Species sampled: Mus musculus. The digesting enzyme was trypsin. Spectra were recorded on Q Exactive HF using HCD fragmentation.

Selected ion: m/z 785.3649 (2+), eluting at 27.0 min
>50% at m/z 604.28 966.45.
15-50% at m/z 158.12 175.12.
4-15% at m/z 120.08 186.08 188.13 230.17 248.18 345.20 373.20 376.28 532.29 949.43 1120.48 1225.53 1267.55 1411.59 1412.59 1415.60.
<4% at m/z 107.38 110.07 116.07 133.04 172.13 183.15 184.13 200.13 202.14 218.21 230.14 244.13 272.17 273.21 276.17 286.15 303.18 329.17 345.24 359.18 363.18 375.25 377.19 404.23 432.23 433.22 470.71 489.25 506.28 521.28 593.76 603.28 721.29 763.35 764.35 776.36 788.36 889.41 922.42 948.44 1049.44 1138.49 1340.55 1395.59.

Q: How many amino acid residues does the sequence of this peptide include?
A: 12 residues.

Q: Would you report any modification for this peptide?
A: The answer is yes: a TMT 6/10/11-plex tag on the N-terminus and carbamidomethylation on C8.

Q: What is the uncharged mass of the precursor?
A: 1568.715 Da, which is the difference m/z − 1.00728 multiplied by 2.

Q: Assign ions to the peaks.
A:
imm(F)	120.08
imm(C(cam))	133.04
y1	175.12
intact tag	230.17
y2-NH3	286.15
y2	303.18
b1	345.20
a2	404.23
b2	432.23
y3-NH3	433.22
b3	489.25
y4	521.28
b4	604.28
y6-H2O	764.35
p-H2O++	776.36
b6	788.36
b7	889.41
y8-H2O	948.44
y8	966.45
b8	1049.44
b9	1120.48
y10	1138.49
y11	1225.53
b10	1267.55

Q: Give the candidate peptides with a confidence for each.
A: (+229.16)-DSGDPSTC(+57.02)AFQR
Est. probability: 0.99